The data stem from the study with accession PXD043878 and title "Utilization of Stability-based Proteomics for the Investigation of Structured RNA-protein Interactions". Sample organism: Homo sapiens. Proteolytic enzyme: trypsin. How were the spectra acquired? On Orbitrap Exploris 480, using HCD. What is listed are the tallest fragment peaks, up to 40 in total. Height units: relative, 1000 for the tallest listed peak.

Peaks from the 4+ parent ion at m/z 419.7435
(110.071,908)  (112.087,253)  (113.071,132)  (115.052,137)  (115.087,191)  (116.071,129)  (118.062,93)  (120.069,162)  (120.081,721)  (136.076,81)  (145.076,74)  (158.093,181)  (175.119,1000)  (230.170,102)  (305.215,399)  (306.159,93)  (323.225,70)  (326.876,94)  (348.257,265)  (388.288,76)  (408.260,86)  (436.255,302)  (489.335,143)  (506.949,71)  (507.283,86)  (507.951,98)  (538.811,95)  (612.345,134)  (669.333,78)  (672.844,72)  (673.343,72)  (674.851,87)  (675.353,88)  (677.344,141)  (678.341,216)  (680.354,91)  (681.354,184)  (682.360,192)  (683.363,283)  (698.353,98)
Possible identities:
  [TMTpro]-MFDRNTK[TMTpro]R 0.90
Modifications: a TMTpro tag on the N-terminus and a TMTpro tag on K7
Monoisotopic mass: 1674.9485 Da
Precursor mass error: -2.1 ppm
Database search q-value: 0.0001
Measured neutral mass: 1674.945 Da
Identified fragments:
  175.12 y1
  326.88 y5^3
  436.26 b1
  698.35 b3
  158.09 y1-17
  538.81 y6-17^2
  612.35 y7-17^2
  408.26 a1
  112.09 immonium R-17
  120.08 immonium F
  305.22 cleaved tag